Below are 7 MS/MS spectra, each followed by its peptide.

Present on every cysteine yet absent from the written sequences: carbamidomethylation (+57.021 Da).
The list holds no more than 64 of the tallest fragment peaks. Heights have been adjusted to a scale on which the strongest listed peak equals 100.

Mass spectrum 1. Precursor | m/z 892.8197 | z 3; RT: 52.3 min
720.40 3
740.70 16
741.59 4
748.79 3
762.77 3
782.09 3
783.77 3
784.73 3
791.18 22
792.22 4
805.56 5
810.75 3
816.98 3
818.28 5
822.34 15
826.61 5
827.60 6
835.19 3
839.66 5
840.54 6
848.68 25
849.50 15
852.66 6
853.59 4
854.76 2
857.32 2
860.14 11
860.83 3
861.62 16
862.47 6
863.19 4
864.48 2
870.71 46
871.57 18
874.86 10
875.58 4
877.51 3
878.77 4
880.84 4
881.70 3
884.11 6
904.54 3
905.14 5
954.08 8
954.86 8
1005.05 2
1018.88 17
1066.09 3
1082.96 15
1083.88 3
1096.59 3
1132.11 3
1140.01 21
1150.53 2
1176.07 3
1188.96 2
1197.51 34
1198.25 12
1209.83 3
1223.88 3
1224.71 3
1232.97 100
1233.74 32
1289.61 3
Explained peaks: y6 720.40, y12(2+) 740.70, y13(2+) +T 791.18, y17(2+) 1018.88, y19(2+) +NQ 1140.01, y21(2+) +AD 1232.97, y21(3+) 822.34, y22(3+) +L 860.14, b10 1096.59, y18(2+) or b19-H2O(2+) 1082.96, b11 or y20(2+) 1197.51
First choice: VLADNQEVNLTPKEYELLIYLAK
Conf.: fairly confident
Not ruled out: none in contention

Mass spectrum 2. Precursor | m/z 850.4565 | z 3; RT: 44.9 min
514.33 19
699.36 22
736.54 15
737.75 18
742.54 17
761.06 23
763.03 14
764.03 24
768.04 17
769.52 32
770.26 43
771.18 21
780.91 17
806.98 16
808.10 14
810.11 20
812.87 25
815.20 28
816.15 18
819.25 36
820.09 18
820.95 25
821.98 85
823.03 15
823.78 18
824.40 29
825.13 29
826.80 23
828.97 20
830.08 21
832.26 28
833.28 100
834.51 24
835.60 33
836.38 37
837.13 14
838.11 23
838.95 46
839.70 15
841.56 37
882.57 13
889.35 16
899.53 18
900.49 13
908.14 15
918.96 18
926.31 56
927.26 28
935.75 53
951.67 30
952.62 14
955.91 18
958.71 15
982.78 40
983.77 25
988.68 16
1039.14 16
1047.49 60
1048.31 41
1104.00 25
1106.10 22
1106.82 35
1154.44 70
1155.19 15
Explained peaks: y4 514.33, y6 +VE 742.54, y7 +V 841.56, y8 +F 988.68, y15(2+) 882.57, y16(2+) +S 926.31, y17(2+) +I 982.78, y18(2+) +E 1047.49, y20(2+) +TI 1154.44, b6 699.36
First choice: IETIEISEDAKFGKFVVEPLER
Conf.: fairly confident
Not ruled out: none in contention

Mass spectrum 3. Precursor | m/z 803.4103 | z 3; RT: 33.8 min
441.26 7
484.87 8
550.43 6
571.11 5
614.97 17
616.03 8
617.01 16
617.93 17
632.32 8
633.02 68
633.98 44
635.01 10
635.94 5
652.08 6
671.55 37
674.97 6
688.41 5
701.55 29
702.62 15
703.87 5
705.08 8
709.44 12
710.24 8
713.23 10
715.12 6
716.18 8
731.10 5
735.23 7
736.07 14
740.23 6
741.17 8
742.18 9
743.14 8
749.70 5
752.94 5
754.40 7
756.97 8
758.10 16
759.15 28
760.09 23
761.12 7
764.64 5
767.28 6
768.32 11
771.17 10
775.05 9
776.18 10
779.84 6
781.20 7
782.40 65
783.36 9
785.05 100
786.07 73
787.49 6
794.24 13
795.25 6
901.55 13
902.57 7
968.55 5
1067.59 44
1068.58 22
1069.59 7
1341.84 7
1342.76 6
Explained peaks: y6 701.55, y8 +TV 901.55, y12 1341.84, y12(2+) 671.55, y17(3+) 633.02, b8 968.55, b8(2+) 484.87, b9 +V 1067.59, b12(2+) +PDE 705.08, b13(2+) +V 754.40, b6-NH3 709.44, y6 M+1 702.62, y8 M+1 902.57, b9 M+1 1068.58, y12 M+1 1342.76
First choice: SYM[Oxidation]DRGELVPDEVTVGIVKER
Conf.: fairly confident
Not ruled out: none in contention

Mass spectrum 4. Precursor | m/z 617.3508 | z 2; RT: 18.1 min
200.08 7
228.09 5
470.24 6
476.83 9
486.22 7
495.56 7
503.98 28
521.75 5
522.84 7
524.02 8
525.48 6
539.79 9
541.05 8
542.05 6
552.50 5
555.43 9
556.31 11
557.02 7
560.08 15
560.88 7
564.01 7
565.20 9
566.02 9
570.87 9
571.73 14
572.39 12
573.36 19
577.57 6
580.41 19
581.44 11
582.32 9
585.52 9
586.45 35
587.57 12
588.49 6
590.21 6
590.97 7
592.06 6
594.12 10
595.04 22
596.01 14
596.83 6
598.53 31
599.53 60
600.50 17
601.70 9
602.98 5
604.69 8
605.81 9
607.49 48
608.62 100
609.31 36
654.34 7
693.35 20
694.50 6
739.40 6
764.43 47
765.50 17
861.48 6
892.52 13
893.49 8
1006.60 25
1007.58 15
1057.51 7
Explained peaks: y5 580.41, y6 +I 693.35, y7 +A 764.43, y8 +K 892.52, y9 +N 1006.60, y9(2+) 503.98, b2 +NI 228.09, b4 +NK 470.24, b6 +AI 654.34, a2 200.08, p-H2O(2+) 608.62, p-NH3(2+) 609.31, y6 M+1 694.50, y7 M+1 765.50, y8 M+1 893.49, y9 M+1 1007.58
First choice: NINKAINYGVK
Conf.: confident
Not ruled out: none in contention

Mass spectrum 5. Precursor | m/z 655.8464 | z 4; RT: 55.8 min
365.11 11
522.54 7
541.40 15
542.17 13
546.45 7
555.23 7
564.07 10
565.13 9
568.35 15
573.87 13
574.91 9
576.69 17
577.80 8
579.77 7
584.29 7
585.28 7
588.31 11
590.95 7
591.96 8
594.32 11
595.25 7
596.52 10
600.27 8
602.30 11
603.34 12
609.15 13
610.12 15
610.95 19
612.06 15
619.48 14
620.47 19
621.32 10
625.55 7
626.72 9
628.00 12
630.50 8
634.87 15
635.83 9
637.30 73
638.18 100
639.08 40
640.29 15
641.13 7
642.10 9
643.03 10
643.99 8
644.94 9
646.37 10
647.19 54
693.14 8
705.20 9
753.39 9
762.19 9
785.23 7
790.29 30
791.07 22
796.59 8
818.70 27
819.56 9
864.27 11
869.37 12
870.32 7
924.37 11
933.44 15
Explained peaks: y13(2+) 705.20, y16(2+) +GGI 818.70, y17(3+) +T 579.77
First choice: SM[Oxidation]TGHLLGATGGIEAIFSALSIKDSK
Conf.: fairly confident
Not ruled out: none in contention

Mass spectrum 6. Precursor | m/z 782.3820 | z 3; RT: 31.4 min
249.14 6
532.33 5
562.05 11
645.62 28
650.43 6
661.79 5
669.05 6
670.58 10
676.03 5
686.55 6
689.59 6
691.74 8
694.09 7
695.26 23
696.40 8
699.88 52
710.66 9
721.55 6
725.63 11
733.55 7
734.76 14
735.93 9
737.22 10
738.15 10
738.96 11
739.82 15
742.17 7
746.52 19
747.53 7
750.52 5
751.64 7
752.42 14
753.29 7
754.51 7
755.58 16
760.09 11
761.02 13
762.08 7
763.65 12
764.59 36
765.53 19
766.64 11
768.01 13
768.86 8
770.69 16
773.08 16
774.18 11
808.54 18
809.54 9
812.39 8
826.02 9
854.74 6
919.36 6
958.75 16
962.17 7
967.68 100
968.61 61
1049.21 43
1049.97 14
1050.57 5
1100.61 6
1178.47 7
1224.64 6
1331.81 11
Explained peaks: y5 532.33, y6 +Y 695.26, y7 +L 808.54, y9(2+) +WQ 562.05, y14(2+) 854.74, y16(2+) +PE 967.68, y16(3+) 645.62, y17(2+) +Y 1049.21, y17(3+) 699.88, b2 +TF 249.14, b13(2+) 826.02, y6 M+1 696.40, y7 M+1 809.54
First choice: TFYPEARNEDWQLYTAGKR
Conf.: fairly confident
Not ruled out: none in contention

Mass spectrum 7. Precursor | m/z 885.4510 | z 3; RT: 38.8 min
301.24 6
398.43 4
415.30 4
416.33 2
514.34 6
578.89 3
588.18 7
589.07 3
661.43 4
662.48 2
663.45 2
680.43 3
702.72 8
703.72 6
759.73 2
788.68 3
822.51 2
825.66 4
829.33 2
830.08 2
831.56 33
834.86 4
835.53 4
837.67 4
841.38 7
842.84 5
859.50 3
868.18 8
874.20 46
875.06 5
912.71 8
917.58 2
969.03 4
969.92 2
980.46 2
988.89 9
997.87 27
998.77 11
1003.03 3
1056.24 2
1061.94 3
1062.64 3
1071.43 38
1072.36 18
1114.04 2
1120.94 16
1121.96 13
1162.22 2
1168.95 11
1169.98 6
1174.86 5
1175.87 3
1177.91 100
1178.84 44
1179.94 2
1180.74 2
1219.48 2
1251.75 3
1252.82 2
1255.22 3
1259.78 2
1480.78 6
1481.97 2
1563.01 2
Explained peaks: y10 1174.86, y12(2+) +ND 702.72, y16(2+) 912.71, y17(2+) +I 969.03, y18(2+) +G 997.87, y19(2+) +F 1071.43, y20(2+) +V 1120.94, y21(2+) +N 1177.91, b2 +YH 301.24, b3 +N 415.30, b4 +V 514.34, b5 +F 661.43, b7 +GI 831.56, b11 1251.75, b13 +ND 1480.78, y15-H2O(2+) 868.18, y21-H2O(2+) 1168.95, b17(2+) or y18-H2O(2+) 988.89, y10 M+1 1175.87, b11 M+1 1252.82, b13 M+1 1481.97
First choice: YHNVFGIAAYDNDPLREGIKYAK
Conf.: confident
Not ruled out: none in contention

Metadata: Species of origin: Staphylococcus aureus. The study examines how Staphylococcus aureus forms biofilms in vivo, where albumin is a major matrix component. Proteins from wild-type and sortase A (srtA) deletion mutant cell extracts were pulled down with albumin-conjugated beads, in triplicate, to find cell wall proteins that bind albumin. Sample details: genotype: wild type; treatment: albumin bait; extract: albumin pull-down. Proteins were cut into peptides with trypsin. The mass spectrometer used was LTQ Orbitrap Elite, with CID as the fragmentation method. MS2 resolution: low (0.5 m/z tolerance).